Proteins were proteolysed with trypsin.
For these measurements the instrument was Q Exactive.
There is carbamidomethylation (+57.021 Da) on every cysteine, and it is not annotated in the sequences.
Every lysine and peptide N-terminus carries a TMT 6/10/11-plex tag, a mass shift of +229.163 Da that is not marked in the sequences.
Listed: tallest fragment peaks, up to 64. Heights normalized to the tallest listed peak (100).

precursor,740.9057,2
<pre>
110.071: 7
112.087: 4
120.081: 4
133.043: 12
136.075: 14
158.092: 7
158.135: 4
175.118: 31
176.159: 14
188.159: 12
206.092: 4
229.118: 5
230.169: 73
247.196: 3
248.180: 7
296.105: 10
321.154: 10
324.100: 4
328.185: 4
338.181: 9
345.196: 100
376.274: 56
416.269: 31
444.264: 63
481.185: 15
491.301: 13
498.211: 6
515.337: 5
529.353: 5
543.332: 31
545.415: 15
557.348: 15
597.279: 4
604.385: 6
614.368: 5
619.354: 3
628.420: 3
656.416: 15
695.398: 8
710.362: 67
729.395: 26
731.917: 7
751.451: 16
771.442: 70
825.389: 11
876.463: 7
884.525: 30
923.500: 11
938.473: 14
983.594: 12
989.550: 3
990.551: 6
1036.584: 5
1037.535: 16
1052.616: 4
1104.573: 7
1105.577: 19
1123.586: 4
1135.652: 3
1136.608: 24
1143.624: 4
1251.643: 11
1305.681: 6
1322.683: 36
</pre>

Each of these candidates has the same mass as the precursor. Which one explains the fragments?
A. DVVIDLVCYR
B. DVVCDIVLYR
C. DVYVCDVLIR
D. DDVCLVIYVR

A, which is DVVIDLVCYR. Per candidate, the matched b and y ions number 17 for A, 9 for B, 5 for C and 3 for D.

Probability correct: 99%
Assigned peaks:
y1: 175.118
y2: 338.181
y3: 498.211
y4: 597.279
y5: 710.362
y6: 825.389
y7: 938.473
y8: 1037.535
y9: 1136.608
b1: 345.196
b2: 444.264
b3: 543.332
b4: 656.416
b5: 771.442
b6: 884.525
b7: 983.594
b8: 1143.624
y1-NH3: 158.092
y2-NH3: 321.154
y3-NH3: 481.185
a2: 416.269
a3: 515.337
a4: 628.420
int ID: 229.118
int CY-CO: 296.105
int CY: 324.100
int VID: 328.185
imm R-NH3: 112.087
imm C(cam): 133.043
imm Y: 136.075
whole tag: 230.169